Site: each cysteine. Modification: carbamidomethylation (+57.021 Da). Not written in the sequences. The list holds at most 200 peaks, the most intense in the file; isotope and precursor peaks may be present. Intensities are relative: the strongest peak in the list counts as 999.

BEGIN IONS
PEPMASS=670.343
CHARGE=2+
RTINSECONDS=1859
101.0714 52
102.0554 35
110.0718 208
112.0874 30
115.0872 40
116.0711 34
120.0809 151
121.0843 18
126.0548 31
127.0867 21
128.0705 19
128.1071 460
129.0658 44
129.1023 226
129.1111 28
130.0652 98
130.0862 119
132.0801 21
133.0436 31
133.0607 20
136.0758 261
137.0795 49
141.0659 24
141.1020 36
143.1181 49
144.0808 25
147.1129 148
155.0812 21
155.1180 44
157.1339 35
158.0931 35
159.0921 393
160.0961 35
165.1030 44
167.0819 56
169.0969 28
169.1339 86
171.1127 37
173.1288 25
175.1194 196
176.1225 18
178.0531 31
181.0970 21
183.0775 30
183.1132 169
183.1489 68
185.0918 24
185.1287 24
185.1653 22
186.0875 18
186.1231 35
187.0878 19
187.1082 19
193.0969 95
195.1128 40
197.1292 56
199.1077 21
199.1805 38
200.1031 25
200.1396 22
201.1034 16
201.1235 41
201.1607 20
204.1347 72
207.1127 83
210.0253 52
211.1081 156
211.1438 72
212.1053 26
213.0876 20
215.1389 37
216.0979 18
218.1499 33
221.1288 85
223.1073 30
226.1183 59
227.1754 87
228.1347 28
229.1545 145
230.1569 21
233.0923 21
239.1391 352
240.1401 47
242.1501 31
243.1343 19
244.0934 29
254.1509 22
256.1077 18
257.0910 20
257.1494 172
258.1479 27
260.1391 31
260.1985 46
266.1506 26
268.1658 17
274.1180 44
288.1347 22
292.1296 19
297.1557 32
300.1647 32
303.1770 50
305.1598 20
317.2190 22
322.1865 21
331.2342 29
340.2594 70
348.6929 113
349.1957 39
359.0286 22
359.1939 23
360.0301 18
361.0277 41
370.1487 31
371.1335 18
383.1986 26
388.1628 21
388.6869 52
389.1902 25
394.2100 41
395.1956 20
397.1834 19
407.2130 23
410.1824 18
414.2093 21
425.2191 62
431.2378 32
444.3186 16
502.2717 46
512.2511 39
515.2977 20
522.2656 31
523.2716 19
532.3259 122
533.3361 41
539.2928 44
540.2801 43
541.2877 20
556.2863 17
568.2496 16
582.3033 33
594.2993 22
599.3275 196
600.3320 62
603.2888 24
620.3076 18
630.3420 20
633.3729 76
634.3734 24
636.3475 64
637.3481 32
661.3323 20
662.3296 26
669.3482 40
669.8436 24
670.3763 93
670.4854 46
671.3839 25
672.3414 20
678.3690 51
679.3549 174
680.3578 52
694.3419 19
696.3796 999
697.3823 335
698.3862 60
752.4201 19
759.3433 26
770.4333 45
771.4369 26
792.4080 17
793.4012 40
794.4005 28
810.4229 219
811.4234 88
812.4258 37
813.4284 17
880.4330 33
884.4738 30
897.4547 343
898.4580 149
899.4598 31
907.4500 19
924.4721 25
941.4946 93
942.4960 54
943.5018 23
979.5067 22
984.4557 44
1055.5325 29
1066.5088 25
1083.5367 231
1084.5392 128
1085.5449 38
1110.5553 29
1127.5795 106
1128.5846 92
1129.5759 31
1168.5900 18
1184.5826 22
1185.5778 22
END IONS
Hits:
1) [Acetyl]-ITWSNPPAQGAR - confident
Elemental formula: C59H90N18O18 | Calculated mass: 1338.6680 Da | Backbone bonds with an ion: 10 of 11
Peaks accounted for:
175.12 → y1 +R
303.18 → y3 +GA
431.24 → y4 +Q
502.27 → y5 +A
599.33 → y6 +P
300.16 → y6++
696.38 → y7 +P
348.69 → y7++
810.42 → y8 +N
897.45 → y9 +S
1083.54 → y10 +W
1184.58 → y11 +T
257.15 → b2 +[Acetyl]-IT
158.09 → y1-NH3
414.21 → y4-NH3
582.30 → y6-NH3
679.35 → y7-NH3
793.40 → y8-NH3
880.43 → y9-NH3
1066.51 → y10-NH3
239.14 → b2-H2O
425.22 → b3-H2O
512.25 → b4-H2O
128.11 → a1
229.15 → a2
661.33 → precursor-H2O++
129.07 → internal GA
141.10 → internal PA-CO
169.10 → internal PA
186.09 → internal QG
195.11 → internal PP
200.10 → internal AQ
212.11 → internal NP
256.11 → internal WS-H2O
260.14 → internal TW-CO
266.15 → internal PPA
274.12 → internal WS
288.13 → internal TW
297.16 → internal PAQ
370.15 → internal WSN-H2O
388.16 → internal WSN
394.21 → internal PPAQ
522.27 → internal PPAQGA
101.07 → Q immonium
112.09 → R-NH3 immonium
159.09 → W immonium
129.11 → a1 iso1
160.10 → W immonium iso1
176.12 → y1 iso1
230.16 → a2 iso1
240.14 → b2-H2O iso1
349.20 → y7++ iso1
523.27 → internal PPAQGA iso1
600.33 → y6 iso1
680.36 → y7-NH3 iso1
697.38 → y7 iso1
698.39 → y7 iso2
794.40 → y8-NH3 iso1
811.42 → y8 iso1
812.43 → y8 iso2
813.43 → y8 iso3
898.46 → y9 iso1
899.46 → y9 iso2
1084.54 → y10 iso1
1085.54 → y10 iso2
1185.58 → y11 iso1

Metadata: Sample source (organism): Homo sapiens. The sample: material: ejaculated spermatozoa. The protease here was trypsin. How were the ions fragmented? By HCD.